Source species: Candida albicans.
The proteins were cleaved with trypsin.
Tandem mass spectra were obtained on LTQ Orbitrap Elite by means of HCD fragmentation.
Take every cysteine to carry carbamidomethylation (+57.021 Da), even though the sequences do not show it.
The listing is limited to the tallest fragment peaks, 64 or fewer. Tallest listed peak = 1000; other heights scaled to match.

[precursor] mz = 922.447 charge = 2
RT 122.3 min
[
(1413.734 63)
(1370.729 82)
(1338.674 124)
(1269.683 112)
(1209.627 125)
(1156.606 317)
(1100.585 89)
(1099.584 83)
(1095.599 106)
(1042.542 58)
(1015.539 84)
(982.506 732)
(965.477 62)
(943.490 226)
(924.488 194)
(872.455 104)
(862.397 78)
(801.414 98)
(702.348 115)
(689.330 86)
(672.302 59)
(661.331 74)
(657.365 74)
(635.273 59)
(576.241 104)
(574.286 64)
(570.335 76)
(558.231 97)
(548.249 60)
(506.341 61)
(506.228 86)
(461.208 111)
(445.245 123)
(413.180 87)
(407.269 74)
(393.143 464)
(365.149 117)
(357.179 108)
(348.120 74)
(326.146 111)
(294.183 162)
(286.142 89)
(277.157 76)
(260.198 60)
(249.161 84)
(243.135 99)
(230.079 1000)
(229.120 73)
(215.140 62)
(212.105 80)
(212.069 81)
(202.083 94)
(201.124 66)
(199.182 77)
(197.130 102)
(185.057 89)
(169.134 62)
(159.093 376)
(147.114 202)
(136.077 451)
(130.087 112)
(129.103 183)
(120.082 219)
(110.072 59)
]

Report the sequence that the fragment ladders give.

At charge 2+, a precursor m/z of 922.447 gives a neutral mass of 1842.879 Da.

y series read C-terminus first; origin at water plus a proton (19.018):
y1 147.114: +128.096 = K
y2 294.183: +147.069 = F
y3 407.269: +113.086 = L/I
y4 570.335: +163.066 = Y
y5 657.365: +87.030 = S
y(n) 982.506: +325.141 = a gap of unknown composition
y(n) 1095.599: +113.093 = L/I
y(n) 1209.627: +114.028 = N
y(n) 1338.674: +129.047 = E
Delta mass, final y ion to intact peptide (MH+): 505.21 = a gap of unknown composition

b ions, from the N-terminus, starting at a proton (1.007):
b2 230.079: +229.072 = a gap, perhaps D + N
b3 393.143: +163.064 = Y
b4 506.228: +113.085 = L/I
b5 635.273: +129.045 = E
b7 862.397: +227.124 = a gap, perhaps A + R, or L/I + N, or Q + V

Sequence with mass gaps: <229.072>YLENL<325.141>SYLFK. Leu and Ile weigh the same, so both are written L.

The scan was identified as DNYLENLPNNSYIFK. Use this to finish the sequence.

Gap 229.072 -> DN (229.070)
Gap 325.141 -> PNN (325.139)
The peptide's calculated mass is 1842.879 Da.

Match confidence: strong, 90%
Peaks accounted for:
147.11 → y1
294.18 → y2
407.27 → y3
570.34 → y4
657.37 → y5
982.51 → y8
1095.60 → y9
1209.63 → y10
1338.67 → y11
230.08 → b2
393.14 → b3
506.23 → b4
635.27 → b5
862.40 → b7
129.10 → y1-H2O
130.09 → y1-NH3
277.16 → y2-NH3
965.48 → y8-NH3
661.33 → y11-NH3++
212.07 → b2-H2O
202.08 → a2
365.15 → a3
212.11 → int PN
215.14 → int LE-CO
243.14 → int LE
326.15 → int PNN
357.18 → int LEN
413.18 → int PNNS
576.24 → int PNNSY
689.33 → int PNNSYI
120.08 → immonium F
136.08 → immonium Y